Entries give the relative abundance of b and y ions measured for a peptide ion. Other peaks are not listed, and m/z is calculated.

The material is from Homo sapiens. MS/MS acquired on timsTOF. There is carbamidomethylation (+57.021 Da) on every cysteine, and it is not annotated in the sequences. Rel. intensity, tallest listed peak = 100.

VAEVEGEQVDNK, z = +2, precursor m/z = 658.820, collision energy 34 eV
261.156 65 y_2+
300.155 59 b_3+
376.183 81 y_3+
399.224 100 b_4+
475.251 35 y_4+
528.266 25 b_5+
585.288 35 b_6+
603.310 43 y_5+
714.330 34 b_7+
732.352 62 y_6+
789.374 86 y_7+
842.389 70 b_8+
918.416 81 y_8+
941.457 36 b_9+
1017.485 70 y_9+
1056.484 28 b_10+
1146.527 44 y_10+
1217.564 33 y_11+

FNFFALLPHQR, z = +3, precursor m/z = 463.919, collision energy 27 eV
262.119 67 b_2+
269.148 67 y_4++
440.236 54 y_3+
491.285 100 y_8++
537.289 87 y_4+
621.841 82 y_10++
627.293 37 b_5+
650.373 30 y_5+
763.457 43 y_6+
834.494 24 y_7+
981.563 52 y_8+

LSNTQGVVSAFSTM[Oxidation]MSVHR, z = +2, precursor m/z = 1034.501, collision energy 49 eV
312.178 100 y_2+
416.214 80 b_4+
544.273 59 b_5+
700.362 32 b_7+
877.402 26 y_7+
964.434 48 y_8+
1111.502 70 y_9+
1269.571 55 y_11+
1368.640 21 y_12+
1524.730 42 y_14+

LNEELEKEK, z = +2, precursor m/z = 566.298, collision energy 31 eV
228.134 31 b_2+
276.155 74 y_2+
404.250 67 y_3+
486.219 36 b_4+
533.293 28 y_4+
599.304 44 b_5+
646.377 83 y_5+
728.346 45 b_6+
775.420 28 y_6+
856.441 31 b_7+
904.462 100 y_7+
985.484 27 b_8+
1018.505 40 y_8+

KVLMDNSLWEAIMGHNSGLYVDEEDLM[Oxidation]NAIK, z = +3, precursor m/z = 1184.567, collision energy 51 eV
592.312 53 y_5+
901.481 52 b_8+
982.457 50 y_17++
992.474 42 b_18++
1010.968 33 y_18++
1133.030 25 y_20++
1237.596 100 b_22++
1292.604 28 y_11+
1588.786 13 b_14+

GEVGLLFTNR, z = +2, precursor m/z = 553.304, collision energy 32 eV
286.140 23 b_3+
343.161 14 b_4+
390.210 28 y_3+
456.245 10 b_5+
537.278 100 y_4+
650.362 79 y_5+
763.446 9 y_6+
820.468 49 y_7+
919.536 27 y_8+

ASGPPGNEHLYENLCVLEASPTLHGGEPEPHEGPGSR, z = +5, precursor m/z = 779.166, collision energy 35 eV
370.178 51 y_7++
410.203 33 b_5+
416.225 12 y_4+
418.704 41 y_8++
424.188 25 b_9++
473.247 26 y_5+
480.730 53 b_10++
483.225 60 y_9++
531.752 37 y_10++
562.262 48 b_11++
581.268 21 b_7+
602.289 29 y_6+
624.784 42 y_12++
626.783 43 b_12++
653.295 25 y_13++
683.805 32 b_13++
710.310 39 b_8+
721.824 37 y_14++
739.348 12 y_7+
740.347 38 b_14++
820.362 34 b_15++
836.401 15 y_8+
847.369 37 b_9+
869.896 44 b_16++
877.416 100 y_17++
920.932 33 y_18++
926.438 37 b_17++
956.451 46 y_19++
990.960 34 b_18++
1020.972 31 y_20++
1062.496 19 y_10+
1069.994 32 b_20++
1077.514 23 y_21++
1123.517 32 b_11+
1127.048 34 y_22++
1169.044 25 b_22++
1248.560 13 y_12+
1252.559 36 b_12+
1305.582 15 y_13+
1366.602 13 b_13+
1528.706 15 b_29++
1639.717 39 b_15+

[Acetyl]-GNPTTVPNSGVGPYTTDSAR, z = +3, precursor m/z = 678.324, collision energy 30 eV
513.230 74 b_5+
562.273 92 y_11++
813.374 100 y_7+
910.445 73 y_18++
967.466 94 y_19++
1220.591 55 b_13+